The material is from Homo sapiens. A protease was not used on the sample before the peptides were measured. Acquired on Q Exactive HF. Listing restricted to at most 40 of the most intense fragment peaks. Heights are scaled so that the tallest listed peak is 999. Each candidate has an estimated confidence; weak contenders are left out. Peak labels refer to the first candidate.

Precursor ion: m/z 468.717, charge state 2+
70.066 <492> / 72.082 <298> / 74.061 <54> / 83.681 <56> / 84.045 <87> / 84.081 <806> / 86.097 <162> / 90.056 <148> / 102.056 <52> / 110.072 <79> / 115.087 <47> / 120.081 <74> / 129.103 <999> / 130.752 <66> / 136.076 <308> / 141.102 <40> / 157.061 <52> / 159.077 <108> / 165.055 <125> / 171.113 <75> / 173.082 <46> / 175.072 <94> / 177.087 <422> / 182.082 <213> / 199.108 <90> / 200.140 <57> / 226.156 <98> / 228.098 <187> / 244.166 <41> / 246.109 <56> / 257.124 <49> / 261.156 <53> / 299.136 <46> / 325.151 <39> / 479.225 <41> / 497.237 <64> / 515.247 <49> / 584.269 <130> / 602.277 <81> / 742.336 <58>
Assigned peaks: 90.056 -> y1 +A, 177.087 -> y2 +S, 199.108 -> b2 +TP, 515.247 -> b6, 602.277 -> b7 +S, 159.077 -> y2-H2O, 246.109 -> y3-H2O, 497.237 -> b6-H2O, 584.269 -> b7-H2O, 742.336 -> b9-H2O, 74.061 -> a1, 171.113 -> a2, 70.066 -> immonium P
Best hit: TPSASASASSA, very strong
Mods: none
Formula: C36H61N11O18
Monoisotopic mass: 935.4196 Da
Bond coverage: 5 of 10
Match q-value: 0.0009
Neutral mass: 935.419 Da